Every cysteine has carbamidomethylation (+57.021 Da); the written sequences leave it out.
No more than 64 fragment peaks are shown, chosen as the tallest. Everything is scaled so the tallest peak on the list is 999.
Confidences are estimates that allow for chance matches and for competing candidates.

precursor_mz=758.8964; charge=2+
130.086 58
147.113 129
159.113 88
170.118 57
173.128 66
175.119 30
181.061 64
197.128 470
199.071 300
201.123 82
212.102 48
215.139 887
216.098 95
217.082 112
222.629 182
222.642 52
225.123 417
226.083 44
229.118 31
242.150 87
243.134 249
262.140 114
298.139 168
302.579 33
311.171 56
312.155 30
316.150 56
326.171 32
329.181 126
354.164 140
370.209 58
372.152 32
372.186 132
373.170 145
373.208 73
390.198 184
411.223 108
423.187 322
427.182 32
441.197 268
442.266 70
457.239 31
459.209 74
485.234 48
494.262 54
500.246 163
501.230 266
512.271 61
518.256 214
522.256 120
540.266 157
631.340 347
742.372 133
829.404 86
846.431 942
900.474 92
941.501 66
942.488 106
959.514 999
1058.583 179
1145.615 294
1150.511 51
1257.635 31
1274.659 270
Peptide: EIESVLSQLQQDK
Probability: 99%
Theoretical neutral mass: 1515.7781 Da; Explained intensity: 80%; Bonds covered: 10 of 12; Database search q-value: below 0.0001; Organism: Cajanus cajan; Measured neutral mass: 1515.778 Da
Fragment matches:
130.086 58 y1-NH3+
147.113 129 y1+
159.113 88 unknown
170.118 57 unknown
173.128 66 LS-CO internal
175.119 30 unknown
181.061 64 unknown
197.128 470 unknown
199.071 300 ES-H2O internal
201.123 82 LS internal
212.102 48 unknown
215.139 887 a2+
216.098 95 SQ internal
217.082 112 ES internal
222.629 182 unknown
222.642 52 unknown
225.123 417 b2-H2O+
226.083 44 unknown
229.118 31 unknown
242.150 87 QL internal
243.134 249 b2+
262.140 114 y2+
298.139 168 ESV-H2O internal
302.579 33 unknown
311.171 56 LSQ-H2O internal
312.155 30 unknown
316.150 56 ESV internal
326.171 32 unknown
329.181 126 LSQ internal
354.164 140 b3-H2O+
370.209 58 QLQ internal
372.152 32 QQD internal
372.186 132 y3-H2O+
373.170 145 y3-NH3+
373.208 73 unknown
390.198 184 y3+
411.223 108 unknown
423.187 322 unknown
427.182 32 unknown
441.197 268 b4-H2O+
442.266 70 LSQL internal
457.239 31 SQLQ internal
459.209 74 b4+
485.234 48 LQQD internal
494.262 54 unknown
500.246 163 y4-H2O+
501.230 266 y4-NH3+
512.271 61 unknown
518.256 214 y4+
522.256 120 unknown
540.266 157 b5-H2O+
631.340 347 y5+
742.372 133 y6-NH3+
829.404 86 y7-NH3+
846.431 942 y7+
900.474 92 unknown
941.501 66 y8-H2O+
942.488 106 y8-NH3+
959.514 999 y8+
1058.583 179 y9+
1145.615 294 y10+
1150.511 51 unknown
1257.635 31 y11-NH3+
1274.659 270 y11+

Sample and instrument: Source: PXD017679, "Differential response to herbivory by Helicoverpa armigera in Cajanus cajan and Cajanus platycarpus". In terms of species, the sample is from Cajanus cajan. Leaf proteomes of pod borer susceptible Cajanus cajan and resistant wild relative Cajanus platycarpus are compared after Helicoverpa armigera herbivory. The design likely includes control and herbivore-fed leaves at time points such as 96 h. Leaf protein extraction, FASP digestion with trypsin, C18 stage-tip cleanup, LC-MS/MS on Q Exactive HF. Recorded for this sample: material: leaf. The protein sample was treated with trypsin for digestion. The instrument in this experiment was Q Exactive HF.